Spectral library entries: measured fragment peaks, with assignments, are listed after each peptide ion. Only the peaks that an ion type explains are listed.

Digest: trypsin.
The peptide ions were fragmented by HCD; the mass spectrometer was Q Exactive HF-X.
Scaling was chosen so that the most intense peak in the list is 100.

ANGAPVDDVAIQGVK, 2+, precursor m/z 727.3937
129.104:5 = y1-H2O
147.115:6 = y1
158.094:4 = a2
169.064:5 = b2-NH3
186.090:19 = b2
225.101:19 = b3-H2O
226.084:5 = b3-NH3
243.112:84 = b3
286.155:22 = a4
296.139:24 = b4-H2O
297.121:9 = b4-NH3
303.206:7 = y3
312.160:6 = int. PVD
314.150:23 = b4
414.241:3 = y4-NH3
427.186:8 = int. PVDD
431.267:11 = y4
526.258:5 = int. PVDDV
544.349:8 = y5
570.824:65 = y11^2+
597.292:7 = int. PVDDVA
606.348:5 = y12^2+
615.389:13 = y6
714.457:9 = y7
718.387:3 = precursor-H2O^2+
829.491:9 = y8
944.515:29 = y9
1043.585:10 = y10
1140.640:100 = y11
Probability: 99%

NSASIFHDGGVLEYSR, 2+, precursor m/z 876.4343
110.073:13 = immonium H
120.083:20 = immonium F
175.121:18 = y1
202.085:51 = b2
255.112:8 = b3-H2O
262.155:14 = y2
273.123:38 = b3
285.138:10 = int. FH
342.145:82 = b4-H2O
360.157:58 = b4
425.220:34 = y3
455.231:53 = b5-H2O
473.244:9 = b5
554.263:17 = y4
566.781:38 = y10^2+
620.314:10 = b6
640.319:26 = y11^2+
667.353:19 = y5
696.860:9 = y12^2+
729.373:9 = a7
740.378:25 = y13^2+
757.371:19 = b7
775.898:21 = y14^2+
776.394:23 = y14^2+ isotope
819.409:17 = y15^2+
867.431:41 = precursor-H2O^2+
867.921:72 = precursor-NH3^2+
872.398:22 = b8
880.462:74 = y8
995.492:79 = y9
1085.502:9 = b11
1132.550:100 = y10
1279.624:100 = y11
1392.711:15 = y12
1479.732:18 = y13
Probability: 99%

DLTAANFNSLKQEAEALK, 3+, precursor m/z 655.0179
101.073:3 = immonium Q
102.057:3 = immonium E
120.082:8 = immonium F
129.104:12 = y1-H2O
130.088:7 = y1-NH3
147.115:15 = y1
186.090:3 = int. AN
187.147:4 = int. LT-CO
201.126:100 = a2
215.142:4 = int. LT
229.121:31 = b2
244.133:3 = int. TAA
260.200:8 = y2
262.123:3 = int. NF
312.159:11 = b3-H2O
330.170:10 = b3
331.238:7 = y3
383.198:8 = b4-H2O
531.322:4 = y5
615.846:3 = y11^2+
649.014:5 = precursor-H2O^3+
660.366:4 = y6
689.384:6 = y12^2+
746.404:14 = y13^2+
771.402:3 = y7-NH3
773.408:3 = y14-NH3^2+
781.923:32 = y14^2+
788.425:8 = y7
808.931:3 = y15-NH3^2+
817.442:25 = y15^2+
859.453:3 = y16-NH3^2+
867.966:34 = y16^2+
916.526:6 = y8
1116.636:4 = y10
1230.685:4 = y11
Probability: 99%

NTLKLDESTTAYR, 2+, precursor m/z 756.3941
136.078:10 = immonium Y
175.121:38 = y1
188.106:14 = a2
198.090:17 = b2-H2O
216.101:53 = b2
242.189:21 = int. LK
311.176:24 = b3-H2O
329.187:18 = b3
570.366:16 = b5
592.310:28 = y10^2+
648.853:20 = y11^2+
698.356:18 = y6
699.371:9 = y12^2+
747.393:24 = precursor-H2O^2+
747.890:41 = precursor-NH3^2+
827.400:22 = y7
942.428:58 = y8
1055.515:100 = y9
1166.595:38 = y10-NH3
1183.611:41 = y10
1296.694:8 = y11
Probability: 90%

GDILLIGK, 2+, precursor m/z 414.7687
129.104:21 = y1-H2O
130.088:9 = y1-NH3
143.120:12 = int. IG-CO
145.063:17 = a2
147.115:20 = y1
171.115:10 = int. IG
173.058:30 = b2
186.126:16 = y2-H2O
187.111:8 = y2-NH3
199.183:40 = int. IL-CO
201.126:16 = int. DI-CO
204.137:95 = y2
227.179:48 = int. IL
229.122:5 = int. DI
258.149:10 = a3
268.133:4 = b3-H2O
284.201:5 = int. LIG
286.144:51 = b3
299.212:4 = y3-H2O
317.223:68 = y3
328.744:4 = y6^2+
340.264:17 = int. ILL
371.234:4 = a4
381.219:3 = b4-H2O
397.288:3 = int. LLIG
399.228:11 = b4
405.764:4 = precursor-H2O^2+
430.308:87 = y4
512.314:3 = b5
543.394:100 = y5
656.478:32 = y6
Probability: 99%

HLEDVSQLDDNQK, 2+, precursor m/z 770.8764
110.073:63 = immonium H
129.104:12 = y1-H2O
147.115:13 = y1
223.158:58 = a2
251.154:100 = b2
362.187:18 = b3-H2O
380.203:11 = b3
389.220:18 = y3
495.227:22 = b4
504.247:17 = y4
594.297:25 = b5
619.277:15 = y5
732.364:13 = y6
761.870:16 = precursor-H2O^2+
762.363:20 = precursor-NH3^2+
809.388:11 = b7
947.453:25 = y8
1046.526:13 = y9
1161.559:13 = y10
1290.598:49 = y11
1403.682:16 = y12
Probability: 99%